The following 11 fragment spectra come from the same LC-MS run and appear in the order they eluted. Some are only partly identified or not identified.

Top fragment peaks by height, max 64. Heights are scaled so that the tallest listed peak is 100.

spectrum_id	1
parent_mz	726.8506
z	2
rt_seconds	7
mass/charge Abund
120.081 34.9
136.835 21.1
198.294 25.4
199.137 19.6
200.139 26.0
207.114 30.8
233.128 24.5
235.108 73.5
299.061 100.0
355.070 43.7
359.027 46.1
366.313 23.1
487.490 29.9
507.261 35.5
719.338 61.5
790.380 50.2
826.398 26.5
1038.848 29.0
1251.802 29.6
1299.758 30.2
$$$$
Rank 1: SFVNDVAPDGQFR at M+1 (prob. 0.60); alternatively SFVN(+0.98)DVAPDGQFR (prob. 0.25)
The extra dalton could be deamidation or an isotope peak.
Observed mass: 1451.687 Da (M+1 peak)
Peak labels, taking the likeliest candidate: 507.261: y4, 719.338: y6, 790.380: y7, 235.108: b2, 207.114: a2, 120.081: immonium F

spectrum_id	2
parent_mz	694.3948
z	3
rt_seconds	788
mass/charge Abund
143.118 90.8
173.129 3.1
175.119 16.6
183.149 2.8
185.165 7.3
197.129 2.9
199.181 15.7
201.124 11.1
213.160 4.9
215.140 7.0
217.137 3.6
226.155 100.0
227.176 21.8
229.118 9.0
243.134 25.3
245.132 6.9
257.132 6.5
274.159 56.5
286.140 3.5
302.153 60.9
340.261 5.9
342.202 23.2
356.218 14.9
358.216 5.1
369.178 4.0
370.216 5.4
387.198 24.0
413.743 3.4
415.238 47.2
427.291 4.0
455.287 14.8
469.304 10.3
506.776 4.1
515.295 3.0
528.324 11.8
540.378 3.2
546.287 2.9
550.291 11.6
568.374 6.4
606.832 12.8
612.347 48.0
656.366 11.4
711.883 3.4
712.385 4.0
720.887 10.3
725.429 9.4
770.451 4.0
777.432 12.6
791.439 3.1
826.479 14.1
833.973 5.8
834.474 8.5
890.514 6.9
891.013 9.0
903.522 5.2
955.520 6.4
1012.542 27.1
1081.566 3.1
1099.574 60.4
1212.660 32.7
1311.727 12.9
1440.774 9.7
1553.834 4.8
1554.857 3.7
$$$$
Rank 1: (+57.02)-LMLLLEVISGETLPKPDR (prob. 0.65)
Observed mass: 2080.163 Da
Peak labels: 175.119: y1, 387.198: y3, 515.295: y4, 612.347: y5, 725.429: y6, 826.479: y7, 413.743: y7^2, 955.520: y8, 1012.542: y9, 506.776: y9^2, 1099.574: y10, 550.291: y10^2, 1212.660: y11, 606.832: y11^2, 1311.727: y12, 656.366: y12^2, 1440.774: y13, 720.887: y13^2, 777.432: y14^2, 833.973: y15^2, 890.514: y16^2, 302.153: b2, 415.238: b3, 528.324: b4, 770.451: b6, 1081.566: y10-H2O, 711.883: y13-H2O^2, 143.118: a1, 274.159: a2, 173.129: int(IS-CO), 185.165: int(VI-CO), 197.129: int(TL-H2O), 199.181: int(LL-CO), 201.124: int(IS), 213.160: int(VI), 215.140: int(TL), 217.137: int(ML-CO), 226.155: int(PK), 227.176: int(LL), 229.118: int(EV), 243.134: int(LE), 245.132: int(ML), 340.261: int(LLL), 342.202: int(LEV), 356.218: int(LLE), 358.216: int(MLL), 455.287: int(LLEV), 469.304: int(LLLE), 712.385: y13-H2O^2 iso1, 834.474: y15^2 iso1, 891.013: y16^2 iso1

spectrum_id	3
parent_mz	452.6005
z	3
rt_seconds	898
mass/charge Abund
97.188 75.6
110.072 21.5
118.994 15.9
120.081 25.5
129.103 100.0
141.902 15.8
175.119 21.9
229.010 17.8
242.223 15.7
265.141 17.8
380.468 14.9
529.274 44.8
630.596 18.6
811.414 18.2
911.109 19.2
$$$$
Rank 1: KKGQLIM(+15.99)GIGHR at M+2 (prob. 0.45)
Observed mass: 1354.780 Da (M+2 peak)
Peak labels: 175.119: y1, 129.103: b2^2, 110.072: immonium H

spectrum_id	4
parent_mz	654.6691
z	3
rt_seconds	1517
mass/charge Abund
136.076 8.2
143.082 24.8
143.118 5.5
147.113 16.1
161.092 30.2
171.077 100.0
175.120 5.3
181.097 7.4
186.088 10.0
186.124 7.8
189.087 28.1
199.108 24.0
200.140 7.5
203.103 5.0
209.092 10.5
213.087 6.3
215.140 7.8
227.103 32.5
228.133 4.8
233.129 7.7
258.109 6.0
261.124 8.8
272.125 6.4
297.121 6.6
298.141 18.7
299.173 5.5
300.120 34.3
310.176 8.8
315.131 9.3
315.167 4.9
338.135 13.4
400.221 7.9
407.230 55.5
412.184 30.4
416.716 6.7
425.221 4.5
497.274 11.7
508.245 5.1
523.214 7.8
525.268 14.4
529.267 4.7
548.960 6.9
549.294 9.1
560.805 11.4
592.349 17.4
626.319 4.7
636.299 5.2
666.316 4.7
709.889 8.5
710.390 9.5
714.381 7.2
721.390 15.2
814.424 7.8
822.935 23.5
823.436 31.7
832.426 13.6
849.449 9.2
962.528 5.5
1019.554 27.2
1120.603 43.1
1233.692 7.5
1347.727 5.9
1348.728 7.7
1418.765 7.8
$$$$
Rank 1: no peptide assigned
Observed mass: 1960.985 Da

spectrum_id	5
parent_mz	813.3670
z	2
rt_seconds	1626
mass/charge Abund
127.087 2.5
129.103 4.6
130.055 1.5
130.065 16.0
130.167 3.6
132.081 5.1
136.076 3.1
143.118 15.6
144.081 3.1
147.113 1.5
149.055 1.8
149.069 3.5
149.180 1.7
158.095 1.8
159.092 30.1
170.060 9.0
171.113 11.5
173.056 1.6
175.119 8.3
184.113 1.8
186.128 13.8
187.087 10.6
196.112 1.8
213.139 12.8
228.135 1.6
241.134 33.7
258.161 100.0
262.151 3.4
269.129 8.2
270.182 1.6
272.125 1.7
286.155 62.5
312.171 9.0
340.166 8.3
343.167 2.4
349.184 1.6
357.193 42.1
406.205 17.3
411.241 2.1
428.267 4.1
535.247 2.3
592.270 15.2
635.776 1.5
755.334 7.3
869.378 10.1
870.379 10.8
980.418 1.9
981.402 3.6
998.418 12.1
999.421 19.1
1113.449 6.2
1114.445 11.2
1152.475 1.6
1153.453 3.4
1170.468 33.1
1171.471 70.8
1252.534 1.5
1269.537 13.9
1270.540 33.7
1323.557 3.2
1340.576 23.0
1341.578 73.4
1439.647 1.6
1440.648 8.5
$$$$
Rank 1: WVAIGDDNYGEGSSR (prob. 0.99)
Elemental formula: C69H100N20O26; Theoretical neutral mass: 1624.7118 Da; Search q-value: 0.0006; Observed mass: 1624.719 Da
Peak labels: 175.119: y1, 262.151: y2, 349.184: y3, 406.205: y4, 535.247: y5, 592.270: y6, 755.334: y7, 869.378: y8, 1269.537: y12, 1340.576: y13, 1439.647: y14, 286.155: b2, 357.193: b3, 158.095: y1-NH3, 1323.557: y13-NH3, 258.161: a2, 143.118: int(VA-CO), 171.113: int(VA), 173.056: int(GD), 136.076: immonium Y, 159.092: immonium W, 870.379: y8 iso1

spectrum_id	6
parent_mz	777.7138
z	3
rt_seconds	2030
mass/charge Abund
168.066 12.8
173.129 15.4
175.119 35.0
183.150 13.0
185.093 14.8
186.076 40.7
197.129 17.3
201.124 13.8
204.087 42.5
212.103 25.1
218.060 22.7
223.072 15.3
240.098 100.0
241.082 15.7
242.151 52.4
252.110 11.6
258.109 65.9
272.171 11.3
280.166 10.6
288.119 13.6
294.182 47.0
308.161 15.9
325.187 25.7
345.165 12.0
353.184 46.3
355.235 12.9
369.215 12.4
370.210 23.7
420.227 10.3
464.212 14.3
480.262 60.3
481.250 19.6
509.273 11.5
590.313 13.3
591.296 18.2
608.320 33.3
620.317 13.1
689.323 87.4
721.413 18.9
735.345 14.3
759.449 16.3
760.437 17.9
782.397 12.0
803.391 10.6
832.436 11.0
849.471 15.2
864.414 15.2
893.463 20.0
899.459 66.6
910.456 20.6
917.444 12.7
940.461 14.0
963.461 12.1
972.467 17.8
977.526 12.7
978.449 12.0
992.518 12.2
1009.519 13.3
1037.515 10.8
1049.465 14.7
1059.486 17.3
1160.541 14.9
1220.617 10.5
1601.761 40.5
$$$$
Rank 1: GVDGKDYTVTFVANEN(+0.98)GYQPR (prob. 0.40)
Observed mass: 2330.120 Da
Peak labels: 175.119: y1, 272.171: y2, 620.317: y5, 1049.465: y9, 735.345: b7, 917.444: b9-H2O

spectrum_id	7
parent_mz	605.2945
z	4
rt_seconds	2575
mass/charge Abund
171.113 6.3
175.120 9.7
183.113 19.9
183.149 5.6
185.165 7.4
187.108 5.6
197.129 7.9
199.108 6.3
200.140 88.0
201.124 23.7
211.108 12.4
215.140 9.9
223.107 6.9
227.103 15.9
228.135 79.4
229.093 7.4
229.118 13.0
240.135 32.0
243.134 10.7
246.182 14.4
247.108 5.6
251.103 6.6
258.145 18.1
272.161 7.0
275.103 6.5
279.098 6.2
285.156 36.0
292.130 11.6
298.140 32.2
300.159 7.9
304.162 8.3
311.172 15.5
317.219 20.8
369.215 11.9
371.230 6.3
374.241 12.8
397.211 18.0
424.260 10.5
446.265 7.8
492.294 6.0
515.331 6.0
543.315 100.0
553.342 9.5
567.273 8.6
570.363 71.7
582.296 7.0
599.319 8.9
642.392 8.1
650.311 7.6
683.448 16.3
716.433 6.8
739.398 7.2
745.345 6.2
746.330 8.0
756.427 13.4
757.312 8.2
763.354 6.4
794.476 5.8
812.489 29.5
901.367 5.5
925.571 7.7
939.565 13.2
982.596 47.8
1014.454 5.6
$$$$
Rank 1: ASVLNNYDLEVEYQNVPEAVK and an aluminium ion in place of three protons (+23.958 Da), position not fixed by the fragments (prob. 0.90)
Observed mass: 2417.149 Da
Peak labels: 246.182: y2, 317.219: y3, 446.265: y4, 543.315: y5, 272.161: y5^2, 756.427: y7, 258.145: b3, 371.230: b4, 599.319: b6, 901.367: b8, 1014.454: b9, 739.398: y7-NH3, 240.135: b3-H2O, 582.296: b6-NH3, 298.140: int(PEA), 300.159: int(EAV), 311.172: int(NVP), 397.211: int(VPEA)

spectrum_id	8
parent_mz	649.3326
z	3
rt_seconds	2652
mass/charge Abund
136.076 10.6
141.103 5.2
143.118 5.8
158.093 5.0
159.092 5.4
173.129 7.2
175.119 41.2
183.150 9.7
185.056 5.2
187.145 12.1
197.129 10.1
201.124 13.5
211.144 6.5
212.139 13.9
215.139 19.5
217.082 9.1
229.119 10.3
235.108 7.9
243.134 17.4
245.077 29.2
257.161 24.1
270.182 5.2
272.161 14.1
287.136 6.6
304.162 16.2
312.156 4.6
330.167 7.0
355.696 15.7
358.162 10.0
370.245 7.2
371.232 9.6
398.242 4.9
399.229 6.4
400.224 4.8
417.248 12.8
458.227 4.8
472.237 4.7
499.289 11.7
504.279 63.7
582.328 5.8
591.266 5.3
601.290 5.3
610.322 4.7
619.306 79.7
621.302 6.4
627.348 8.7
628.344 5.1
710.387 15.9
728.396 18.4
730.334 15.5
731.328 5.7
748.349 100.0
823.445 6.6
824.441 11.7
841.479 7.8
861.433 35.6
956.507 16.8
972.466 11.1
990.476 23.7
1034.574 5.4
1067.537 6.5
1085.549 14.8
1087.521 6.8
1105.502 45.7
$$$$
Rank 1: (+57.02)-AKLEQTLDELEDSLER (prob. 0.70)
Observed mass: 1944.976 Da
Peak labels: 175.119: y1, 304.162: y2, 417.248: y3, 504.279: y4, 619.306: y5, 748.349: y6, 861.433: y7, 990.476: y8, 1105.502: y9, 257.161: b2, 370.245: b3, 499.289: b4, 627.348: b5, 728.396: b6, 841.479: b7, 956.507: b8, 1085.549: b9, 158.093: y1-NH3, 287.136: y2-NH3, 400.224: y3-NH3, 601.290: y5-H2O, 730.334: y6-H2O, 731.328: y6-NH3, 972.466: y8-H2O, 610.322: b5-NH3, 710.387: b6-H2O, 355.696: b6-H2O^2, 1067.537: b9-H2O, 173.129: int(SL-CO), 187.145: int(TL-CO), 197.129: int(TL-H2O), 201.124: int(SL), 215.139: int(TL), 217.082: int(DE-CO), 229.119: int(LD), 243.134: int(LE), 245.077: int(DE), 312.156: int(TLD-H2O), 330.167: int(TLD), 358.162: int(LDE), 371.232: int(KLE), 458.227: int(QTLD)

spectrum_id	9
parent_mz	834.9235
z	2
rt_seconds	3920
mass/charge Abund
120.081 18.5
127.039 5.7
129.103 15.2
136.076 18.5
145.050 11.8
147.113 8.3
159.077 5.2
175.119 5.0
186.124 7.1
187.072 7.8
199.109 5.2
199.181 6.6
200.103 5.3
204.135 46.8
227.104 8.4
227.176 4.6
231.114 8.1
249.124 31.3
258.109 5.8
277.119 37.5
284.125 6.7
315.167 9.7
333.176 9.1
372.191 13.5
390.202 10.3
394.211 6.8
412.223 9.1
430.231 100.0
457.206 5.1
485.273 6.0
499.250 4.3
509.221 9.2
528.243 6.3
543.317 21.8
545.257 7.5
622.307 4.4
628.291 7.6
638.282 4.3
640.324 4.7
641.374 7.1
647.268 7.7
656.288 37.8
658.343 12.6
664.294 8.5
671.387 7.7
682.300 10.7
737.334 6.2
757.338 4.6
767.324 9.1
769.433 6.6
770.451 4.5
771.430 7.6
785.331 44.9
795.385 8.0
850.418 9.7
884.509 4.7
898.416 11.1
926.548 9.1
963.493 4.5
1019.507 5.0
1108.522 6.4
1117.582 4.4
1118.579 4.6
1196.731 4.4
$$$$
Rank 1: EFLLEELLDLPEGK + an aluminium ion in place of three protons (+23.958 Da) (site open) (prob. 0.90)
Observed mass: 1667.832 Da
Peak labels: 147.113: y1, 204.135: y2, 333.176: y3, 430.231: y4, 543.317: y5, 658.343: y6, 771.430: y7, 884.509: y8, 640.324: y11^2, 277.119: b2, 390.202: b3, 656.288: b5, 785.331: b6, 898.416: b7, 129.103: y1-H2O, 186.124: y2-H2O, 315.167: y3-H2O, 412.223: y4-H2O, 372.191: b3-H2O, 485.273: b4-H2O, 638.282: b5-H2O, 767.324: b6-H2O, 1108.522: b9-H2O, 249.124: a2, 628.291: a5, 757.338: a6, 159.077: int(EG-CO), 187.072: int(EG), 199.109: int(PE-CO), 199.181: int(LL-CO), 227.104: int(PE), 227.176: int(LL), 284.125: int(PEG), 509.221: int(LLE(+23.96)E), 120.081: immonium F

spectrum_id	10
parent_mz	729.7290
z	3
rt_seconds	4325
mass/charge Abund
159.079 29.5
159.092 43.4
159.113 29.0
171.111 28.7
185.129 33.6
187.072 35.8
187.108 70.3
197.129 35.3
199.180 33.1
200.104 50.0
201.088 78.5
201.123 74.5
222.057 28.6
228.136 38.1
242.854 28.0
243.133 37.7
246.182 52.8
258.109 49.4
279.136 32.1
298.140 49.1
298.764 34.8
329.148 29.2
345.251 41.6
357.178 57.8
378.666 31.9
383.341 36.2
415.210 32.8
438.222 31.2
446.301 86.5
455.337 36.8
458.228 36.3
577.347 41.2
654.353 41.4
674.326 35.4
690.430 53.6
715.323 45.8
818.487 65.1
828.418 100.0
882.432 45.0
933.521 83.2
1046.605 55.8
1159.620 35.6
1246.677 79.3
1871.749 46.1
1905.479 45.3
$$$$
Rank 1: NLELQAQEQESKWRTVVK at M+1 (prob. 0.50)
Observed mass: 2186.165 Da (M+1 peak)
Peak labels: 246.182: y2, 345.251: y3, 446.301: y4, 228.136: b2, 357.178: b3, 159.092: immonium W

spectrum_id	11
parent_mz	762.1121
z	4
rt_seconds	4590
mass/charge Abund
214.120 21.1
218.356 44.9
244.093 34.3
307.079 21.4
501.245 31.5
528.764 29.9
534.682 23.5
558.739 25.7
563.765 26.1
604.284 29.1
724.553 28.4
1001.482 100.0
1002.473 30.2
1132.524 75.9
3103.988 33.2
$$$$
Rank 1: GVFHGLENFINEANYMSMIGTTP(+15.99)GWGGK at M+2 (prob. 0.30); alternatively GVFHGLENFINEANYMSM(+15.99)IGTTPGWGGK at M+2 (prob. 0.20); alternatively GVFHGLENFINEANYM(+15.99)SMIGTTPGWGGK at M+2 (prob. 0.05)
The doubt is over which residue is modified.
Observed mass: 3044.419 Da (M+2 peak)
Peak labels, taking the likeliest candidate: 604.284: y12^2, 1001.482: b9, 501.245: b9^2

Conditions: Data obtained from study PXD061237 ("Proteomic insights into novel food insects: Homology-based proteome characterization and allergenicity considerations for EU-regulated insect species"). Recorded for this sample: material: dried whole insect powder. Proteins were cut into peptides with trypsin. What were the spectra measured on? Q Exactive HF.